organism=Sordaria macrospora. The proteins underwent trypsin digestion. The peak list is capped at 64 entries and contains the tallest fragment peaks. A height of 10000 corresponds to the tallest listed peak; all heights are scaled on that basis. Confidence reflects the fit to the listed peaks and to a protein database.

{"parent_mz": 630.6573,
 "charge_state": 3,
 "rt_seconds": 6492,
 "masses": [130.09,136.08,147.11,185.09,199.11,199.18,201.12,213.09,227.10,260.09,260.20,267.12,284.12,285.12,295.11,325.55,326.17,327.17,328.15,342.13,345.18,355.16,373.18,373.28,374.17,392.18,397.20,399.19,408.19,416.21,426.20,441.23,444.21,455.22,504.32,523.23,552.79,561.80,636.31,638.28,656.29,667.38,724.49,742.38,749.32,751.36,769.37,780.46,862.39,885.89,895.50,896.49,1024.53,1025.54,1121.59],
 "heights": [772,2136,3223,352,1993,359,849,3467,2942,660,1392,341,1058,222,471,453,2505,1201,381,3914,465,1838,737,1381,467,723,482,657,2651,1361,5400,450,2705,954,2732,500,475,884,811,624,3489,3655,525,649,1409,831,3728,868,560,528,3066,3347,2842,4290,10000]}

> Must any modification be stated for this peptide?
Yes, specifically deamidation on N2.

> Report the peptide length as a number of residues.
17 residues in total.

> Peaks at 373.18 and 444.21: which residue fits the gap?
The gap amounts to 71.03; the matching residue is alanine (A) at residue mass 71.04.

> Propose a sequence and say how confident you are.
#1 SN[+0.9840]GLAPDLPEDLYMLIK, probability 0.95

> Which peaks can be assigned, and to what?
{"1121.59": "y(9)", "426.20": "b(5)-18", "342.13": "internal-PED", "769.37": "b(8)", "667.38": "y(5)", "656.29": "b(7)", "213.09": "internal-PD", "147.11": "y(1)", "895.50": "y(7)", "227.10": "internal-PE", "1024.53": "y(8)", "504.32": "y(4)", "444.21": "b(5)", "408.19": "internal-LYM", "326.17": "internal-PDL", "136.08": "Y immonium", "199.11": "internal-PE-28", "355.16": "b(4)-18", "749.32": "internal-PEDLYM", "260.20": "y(2)", "373.28": "y(3)", "416.21": "a(5)", "284.12": "internal-APD", "455.22": "internal-DLPE", "780.46": "y(6)", "751.36": "b(8)-18", "130.09": "y(1)-17", "373.18": "b(4)", "392.18": "internal-DLY", "260.09": "b(3)", "638.28": "b(7)-18", "552.79": "y(9)-17^2+", "295.11": "internal-YM", "345.18": "a(4)", "185.09": "internal-PD-28"}

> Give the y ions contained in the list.
y1, y2, y3, y4, y5, y6, y7, y8 and y9.

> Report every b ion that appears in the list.
b3, b4, b5, b7 and b8.